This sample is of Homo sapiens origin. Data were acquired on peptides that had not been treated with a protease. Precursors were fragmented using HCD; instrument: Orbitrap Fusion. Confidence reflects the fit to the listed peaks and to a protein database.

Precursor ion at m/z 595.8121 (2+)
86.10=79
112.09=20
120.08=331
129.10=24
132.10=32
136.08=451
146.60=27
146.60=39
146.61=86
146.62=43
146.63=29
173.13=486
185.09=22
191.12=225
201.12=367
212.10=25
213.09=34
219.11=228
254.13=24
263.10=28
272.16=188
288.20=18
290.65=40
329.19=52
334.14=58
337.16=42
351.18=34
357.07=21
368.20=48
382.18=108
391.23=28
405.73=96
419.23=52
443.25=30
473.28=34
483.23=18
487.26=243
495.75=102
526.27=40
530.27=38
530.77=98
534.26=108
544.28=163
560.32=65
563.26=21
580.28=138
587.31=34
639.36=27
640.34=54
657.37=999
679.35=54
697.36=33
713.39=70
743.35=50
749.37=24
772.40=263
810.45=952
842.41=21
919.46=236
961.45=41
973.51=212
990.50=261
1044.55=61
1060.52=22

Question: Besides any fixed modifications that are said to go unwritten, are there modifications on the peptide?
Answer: None to report.

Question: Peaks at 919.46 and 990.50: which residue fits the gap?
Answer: Spacing 71.04 -> alanine (A), residue mass 71.04.

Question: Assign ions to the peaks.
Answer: 132.10 -> y1; 288.20 -> y2; 473.28 -> y4; 560.32 -> y5; 657.37 -> y6; 329.19 -> y6 2+; 772.40 -> y7; 919.46 -> y8; 990.50 -> y9; 495.75 -> y9 2+; 201.12 -> b2; 272.16 -> b3; 419.23 -> b4; 534.26 -> b5; 530.27 -> b10 2+; 639.36 -> y6-H2O; 640.34 -> y6-NH3; 173.13 -> a2; 391.23 -> a4; 185.09 -> PS internal; 213.09 -> DP internal; 263.10 -> FD internal; 334.14 -> AFD internal; 526.27 -> PSGQR internal; 86.10 -> immonium L/I; 112.09 -> immonium R-NH3; 120.08 -> immonium F

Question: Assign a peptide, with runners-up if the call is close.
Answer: SLAFDPSGQRL
Conf.: 0.99
Other candidates: n/a
Another precursor seems to contribute: FAYPNRPDVL (2+), giving 219.11 -> b2; 382.18 -> b3; 443.25 -> y4; 713.39 -> y6; 749.37 -> b6; 810.45 -> y7; 961.45 -> b8; 973.51 -> y8; 1044.55 -> y9; 1060.52 -> b9